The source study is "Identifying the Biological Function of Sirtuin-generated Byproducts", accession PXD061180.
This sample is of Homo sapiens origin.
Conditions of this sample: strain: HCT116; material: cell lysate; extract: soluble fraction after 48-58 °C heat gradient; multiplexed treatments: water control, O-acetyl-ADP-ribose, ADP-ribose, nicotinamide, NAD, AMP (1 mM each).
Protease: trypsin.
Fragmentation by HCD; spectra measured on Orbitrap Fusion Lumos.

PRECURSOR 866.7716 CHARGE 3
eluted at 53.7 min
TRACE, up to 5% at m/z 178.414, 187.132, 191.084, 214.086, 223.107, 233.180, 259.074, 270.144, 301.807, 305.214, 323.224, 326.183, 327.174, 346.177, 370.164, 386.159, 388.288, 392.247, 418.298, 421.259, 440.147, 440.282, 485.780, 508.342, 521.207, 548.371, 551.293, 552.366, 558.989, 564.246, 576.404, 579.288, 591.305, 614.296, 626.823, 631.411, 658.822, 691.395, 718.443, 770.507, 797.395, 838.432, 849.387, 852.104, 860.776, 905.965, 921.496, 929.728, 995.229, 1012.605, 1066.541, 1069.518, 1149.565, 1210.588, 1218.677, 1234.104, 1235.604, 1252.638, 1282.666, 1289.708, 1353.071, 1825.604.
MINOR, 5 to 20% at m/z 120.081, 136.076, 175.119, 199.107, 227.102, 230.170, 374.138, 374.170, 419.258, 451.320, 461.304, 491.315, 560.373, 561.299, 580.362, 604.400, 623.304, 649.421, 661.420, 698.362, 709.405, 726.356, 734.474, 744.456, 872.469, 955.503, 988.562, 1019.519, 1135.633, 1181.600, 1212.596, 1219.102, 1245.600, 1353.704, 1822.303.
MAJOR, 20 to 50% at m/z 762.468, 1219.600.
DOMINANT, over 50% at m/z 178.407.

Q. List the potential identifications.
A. (tmtpro)-SVIGTPEFM(ox)APEM(ox)YEEK(tmtpro)
Match probability: 0.99

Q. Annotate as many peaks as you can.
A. 451.320 is y1 +K(tmtpro); 580.362 is y2 +E; 709.405 is y3 +E; 872.469 is y4 +Y; 1245.600 is y7 +PEM(ox); 623.304 is y7^2+; 658.822 is y8^2+ +A; 392.247 is b1 +(tmtpro)-S; 491.315 is b2 +V; 604.400 is b3 +I; 661.420 is b4 +G; 762.468 is b5 +T; 988.562 is b7 +PE; 1135.633 is b8 +F; 1282.666 is b9 +M(ox); 1353.704 is b10 +A; 691.395 is y3-H2O; 955.503 is y5-CH4SO; 1181.600 is y7-CH4SO; 591.305 is y7-CH4SO^2+; 614.296 is y7-H2O^2+; 1252.638 is y8-CH4SO; 626.823 is y8-CH4SO^2+; 744.456 is b5-H2O; 1218.677 is b9-CH4SO; 1289.708 is b10-CH4SO; 576.404 is a3; 734.474 is a5; 374.138 is internal PEM(ox); 374.170 is internal PEF; 440.147 is internal EM(ox)Y; 521.207 is internal PEFM(ox); 120.081 is F immonium; 136.076 is Y immonium; 305.214 is tag ion

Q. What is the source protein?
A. Serine/threonine-protein kinase WNK4 (WNK4, Q96J92), residues 335 to 351 (other genes whose proteins hold it: 1).

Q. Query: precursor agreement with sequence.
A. Theoretical m/z 866.7703; mass error +1.5 ppm.